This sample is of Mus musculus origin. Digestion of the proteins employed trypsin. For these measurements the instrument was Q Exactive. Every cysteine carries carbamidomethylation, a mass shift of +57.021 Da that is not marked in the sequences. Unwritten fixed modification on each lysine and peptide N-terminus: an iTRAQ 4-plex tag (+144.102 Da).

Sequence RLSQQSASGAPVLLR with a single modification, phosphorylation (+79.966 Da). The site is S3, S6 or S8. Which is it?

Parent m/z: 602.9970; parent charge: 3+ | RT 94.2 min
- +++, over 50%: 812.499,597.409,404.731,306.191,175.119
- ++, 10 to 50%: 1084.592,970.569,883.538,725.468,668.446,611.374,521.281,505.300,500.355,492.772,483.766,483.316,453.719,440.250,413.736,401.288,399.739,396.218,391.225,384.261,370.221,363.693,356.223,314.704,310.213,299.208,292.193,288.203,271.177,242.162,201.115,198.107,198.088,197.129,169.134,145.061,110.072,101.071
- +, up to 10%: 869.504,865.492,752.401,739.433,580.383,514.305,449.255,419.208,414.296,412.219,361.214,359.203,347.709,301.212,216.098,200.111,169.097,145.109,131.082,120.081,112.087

Modified at S3: RLS[+79.9663]QQSASGAPVLLR. When tested against b5^2 at 419.208 and y10 at 970.569, the placement at S3 holds and the placement at S6 does not. Evidence: y8 at 812.499, y9 at 883.538 and y10 at 970.569. Fits S3. Does not fit S8.

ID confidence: 0.99
Ions assigned: imm Q at 101.071, imm R-NH3 at 112.087, SG internal at 145.061, tag ion at 145.109, AP internal at 169.097, PV-CO internal at 169.134, y1 at 175.119, PV internal at 197.129, QS-H2O internal at 198.088, QS internal at 216.098, b3-H3PO4^2 at 242.162, y2-NH3 at 271.177, y2 at 288.203, y5^2 at 299.208, b1 at 301.212, b4-H3PO4^2 at 306.191, PVL internal at 310.213, b5-H3PO4^2 at 370.221, y3-NH3 at 384.261, y3 at 401.288, b6-H3PO4^2 at 413.736, b2 at 414.296, b5^2 at 419.208, b7-H3PO4^2 at 449.255, b6-H2O^2 at 453.719, b3-H3PO4 at 483.316, b8-H3PO4^2 at 492.772, y4 at 500.355, b9-H3PO4^2 at 521.281, y5-NH3 at 580.383, y5 at 597.409, b4-H3PO4 at 611.374, y6 at 668.446, y7 at 725.468, b5-H3PO4 at 739.433, y8 at 812.499, y9 at 883.538, y10 at 970.569